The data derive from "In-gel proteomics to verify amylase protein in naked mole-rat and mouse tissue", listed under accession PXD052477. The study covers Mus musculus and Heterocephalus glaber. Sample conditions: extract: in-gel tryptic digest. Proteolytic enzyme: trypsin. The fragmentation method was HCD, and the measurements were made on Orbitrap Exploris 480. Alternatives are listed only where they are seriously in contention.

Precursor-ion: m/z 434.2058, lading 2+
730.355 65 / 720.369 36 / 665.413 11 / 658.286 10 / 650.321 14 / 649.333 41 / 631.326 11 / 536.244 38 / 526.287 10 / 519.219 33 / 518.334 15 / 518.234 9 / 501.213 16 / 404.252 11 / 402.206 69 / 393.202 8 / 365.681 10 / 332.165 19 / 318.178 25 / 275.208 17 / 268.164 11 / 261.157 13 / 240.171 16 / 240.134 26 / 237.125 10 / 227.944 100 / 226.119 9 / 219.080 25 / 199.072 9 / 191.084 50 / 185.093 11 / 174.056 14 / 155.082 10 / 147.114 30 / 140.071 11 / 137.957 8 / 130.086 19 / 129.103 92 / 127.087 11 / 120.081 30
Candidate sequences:
- M[Oxidation]AIW[Dioxidation]GNK 90%
Molecular formula: C37H58N10O12S; Monoisotopic mass: 866.3956 Da; Precursor error: +1.6 ppm; Precursor neutral mass: 866.397 Da; Order taken from the database: none
Ions assigned:
730.355 65 "unassigned" / 720.369 36 "y6" / 665.413 11 "unassigned" / 658.286 10 "unassigned" / 650.321 14 "unassigned" / 649.333 41 "y5" / 631.326 11 "unassigned" / 536.244 38 "y4" / 526.287 10 "unassigned" / 519.219 33 "y4-NH3" / 518.334 15 "unassigned" / 518.234 9 "y4-H2O" / 501.213 16 "unassigned" / 404.252 11 "unassigned" / 402.206 69 "parent-CH4SO^2+" / 393.202 8 "unassigned" / 365.681 10 "unassigned" / 332.165 19 "b3" / 318.178 25 "y3" / 275.208 17 "unassigned" / 268.164 11 "b3-CH4SO" / 261.157 13 "y2" / 240.171 16 "unassigned" / 240.134 26 "unassigned" / 237.125 10 "unassigned" / 227.944 100 "unassigned" / 226.119 9 "unassigned" / 219.080 25 "b2" / 199.072 9 "unassigned" / 191.084 50 "a2" / 185.093 11 "unassigned" / 174.056 14 "unassigned" / 155.082 10 "b2-CH4SO" / 147.114 30 "y1" / 140.071 11 "unassigned" / 137.957 8 "unassigned" / 130.086 19 "y1-NH3" / 129.103 92 "y1-H2O" / 127.087 11 "unassigned" / 120.081 30 "unassigned"